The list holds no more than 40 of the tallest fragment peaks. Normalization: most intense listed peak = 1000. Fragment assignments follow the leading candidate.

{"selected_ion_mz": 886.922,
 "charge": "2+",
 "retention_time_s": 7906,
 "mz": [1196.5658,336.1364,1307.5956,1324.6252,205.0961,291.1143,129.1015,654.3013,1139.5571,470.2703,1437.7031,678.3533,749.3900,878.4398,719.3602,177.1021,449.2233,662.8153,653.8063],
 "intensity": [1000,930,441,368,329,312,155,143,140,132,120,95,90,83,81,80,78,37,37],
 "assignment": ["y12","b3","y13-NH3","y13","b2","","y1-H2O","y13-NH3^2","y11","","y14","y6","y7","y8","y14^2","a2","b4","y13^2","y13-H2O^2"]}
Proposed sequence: GFMIQGGGFEAGMSQKK
Match probability: 0.90
Mods: none
Share of listed intensity explained: 90%
Bonds covered: 8 of 16
Order taken from the database: G1-F2, G7-F9, G12-K17

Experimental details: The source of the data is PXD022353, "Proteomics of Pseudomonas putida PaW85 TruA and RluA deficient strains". Material from Pseudomonas putida KT2440 was analysed. Proteins were cut into peptides with trypsin. These spectra were measured on LTQ Orbitrap XL.